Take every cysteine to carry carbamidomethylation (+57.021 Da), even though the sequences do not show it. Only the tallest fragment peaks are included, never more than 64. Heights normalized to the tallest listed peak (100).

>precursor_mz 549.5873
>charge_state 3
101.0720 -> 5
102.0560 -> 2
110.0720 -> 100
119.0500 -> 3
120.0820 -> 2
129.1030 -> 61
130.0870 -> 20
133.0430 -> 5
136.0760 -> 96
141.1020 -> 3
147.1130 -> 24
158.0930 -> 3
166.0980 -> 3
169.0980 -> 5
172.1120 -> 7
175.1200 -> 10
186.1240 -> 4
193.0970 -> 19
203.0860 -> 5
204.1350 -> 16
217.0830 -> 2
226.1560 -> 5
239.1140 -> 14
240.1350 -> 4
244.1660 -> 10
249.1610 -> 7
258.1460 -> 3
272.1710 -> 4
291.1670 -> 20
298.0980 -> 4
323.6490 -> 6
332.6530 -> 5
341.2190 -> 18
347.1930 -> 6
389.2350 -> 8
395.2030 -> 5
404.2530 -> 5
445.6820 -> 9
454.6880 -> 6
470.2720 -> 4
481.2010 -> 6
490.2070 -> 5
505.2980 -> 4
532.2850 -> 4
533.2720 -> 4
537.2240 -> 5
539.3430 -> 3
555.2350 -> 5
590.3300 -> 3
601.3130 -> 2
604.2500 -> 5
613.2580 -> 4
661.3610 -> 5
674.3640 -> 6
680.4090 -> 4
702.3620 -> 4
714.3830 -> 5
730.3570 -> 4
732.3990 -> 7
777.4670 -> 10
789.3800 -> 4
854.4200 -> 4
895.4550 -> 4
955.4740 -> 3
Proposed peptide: HTGVCHTDAYTLSGK
Certainty: 90%
PTMs: only the fixed ones
Calculated mass: 1645.7519 Da
Mass error: -7.1 ppm
Matched intensity: 67%
Cleavages seen: 12 of 14
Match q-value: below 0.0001
Protein match: S-(hydroxymethyl)glutathione dehydrogenase (NCU06652, Q1K6M8)
Taxon: Neurospora crassa
Order taken from the database: H1-T2, G3-V4
Annotated peaks: 147.1130: y_1 | 204.1350: y_2 | 291.1670: y_3 | 404.2530: y_4 | 505.2980: y_5 | 854.4200: y_8 | 955.4740: y_9 | 239.1140: b_2 | 395.2030: b_4 | 555.2350: b_5 | 454.6880: b_8++ | 490.2070: b_9++ | 129.1030: y_1-H2O | 130.0870: y_1-NH3 | 186.1240: y_2-H2O | 537.2240: b_5-H2O | 445.6820: b_8-H2O++ | 481.2010: b_9-H2O++ | 613.2580: b_11-H2O++ | 217.0830: internal TD | 240.1350: internal TGV-H2O | 258.1460: internal TGV | 298.0980: internal CH | 110.0720: H immonium | 133.0430: C(cam) immonium | 136.0760: Y immonium

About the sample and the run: The sample derives from Neurospora crassa. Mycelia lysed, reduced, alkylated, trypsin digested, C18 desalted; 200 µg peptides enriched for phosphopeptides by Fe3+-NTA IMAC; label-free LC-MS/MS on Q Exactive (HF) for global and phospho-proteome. Sample details: strain: FGSC 2489; genotype: wild type; medium: Vogel's salts, pre-grown on 2% sucrose; treatment: cellobiose; dose: 0.5%; time: 2 minute. Proteolysis was carried out with trypsin.